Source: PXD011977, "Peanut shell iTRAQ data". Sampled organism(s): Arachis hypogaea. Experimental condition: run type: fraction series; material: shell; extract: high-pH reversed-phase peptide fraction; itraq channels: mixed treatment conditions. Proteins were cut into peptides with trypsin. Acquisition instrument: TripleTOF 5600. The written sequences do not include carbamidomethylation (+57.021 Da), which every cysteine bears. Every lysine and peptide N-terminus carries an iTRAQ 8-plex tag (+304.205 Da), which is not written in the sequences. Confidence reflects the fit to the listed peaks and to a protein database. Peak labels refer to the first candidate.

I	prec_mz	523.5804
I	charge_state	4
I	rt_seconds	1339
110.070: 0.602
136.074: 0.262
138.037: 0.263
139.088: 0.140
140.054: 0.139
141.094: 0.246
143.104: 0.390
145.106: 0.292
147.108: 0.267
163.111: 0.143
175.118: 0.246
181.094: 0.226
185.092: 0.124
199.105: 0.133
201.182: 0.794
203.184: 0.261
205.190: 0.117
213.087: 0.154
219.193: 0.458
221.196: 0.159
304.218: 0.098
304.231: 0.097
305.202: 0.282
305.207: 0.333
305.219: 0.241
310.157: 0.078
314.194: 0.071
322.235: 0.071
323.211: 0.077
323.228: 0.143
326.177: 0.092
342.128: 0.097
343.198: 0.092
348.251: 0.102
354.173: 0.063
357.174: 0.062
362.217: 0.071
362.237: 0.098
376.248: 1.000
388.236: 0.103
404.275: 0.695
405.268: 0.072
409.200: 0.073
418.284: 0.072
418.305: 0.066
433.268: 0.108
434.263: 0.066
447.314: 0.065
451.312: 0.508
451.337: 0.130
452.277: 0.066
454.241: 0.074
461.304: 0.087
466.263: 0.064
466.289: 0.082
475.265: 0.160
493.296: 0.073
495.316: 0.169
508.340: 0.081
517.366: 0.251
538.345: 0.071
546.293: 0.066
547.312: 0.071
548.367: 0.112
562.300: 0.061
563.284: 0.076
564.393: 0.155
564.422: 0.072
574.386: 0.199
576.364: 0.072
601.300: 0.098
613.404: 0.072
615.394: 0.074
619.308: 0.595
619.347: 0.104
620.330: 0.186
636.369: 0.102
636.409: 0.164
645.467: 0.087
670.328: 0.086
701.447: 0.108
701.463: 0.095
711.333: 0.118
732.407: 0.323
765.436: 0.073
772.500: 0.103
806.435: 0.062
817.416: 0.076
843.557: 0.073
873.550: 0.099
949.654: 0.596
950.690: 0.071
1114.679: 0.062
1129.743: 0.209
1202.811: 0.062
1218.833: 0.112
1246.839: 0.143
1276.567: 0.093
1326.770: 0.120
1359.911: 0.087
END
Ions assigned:
175.118,y1 +R
388.236,y4 +GVG
475.265,y5 +S
562.300,y6 +S
619.308,y7 +G
310.157,y7(2+)
732.407,y8 +I
404.275,b1 +V
517.366,b2 +I
949.654,b3 +K
574.386,b5(2+) +PT
1246.839,b6 +V
1359.911,b7 +L
601.300,y7-H2O
1129.743,b5-H2O
843.557,b11-H2O(2+)
1218.833,a6
Ranking:
* VIKPTVLIGSSGVGR, probability 0.99
Modifications: only the fixed ones
Monoisotopic mass: 2090.3037 Da
Error: -5.3 ppm
Matched intensity: 24%
Backbone bonds with an ion: 11 of 14
Protein's organism: Arachis hypogaea
Order not shown by the fragments: P4-T5, G12-G14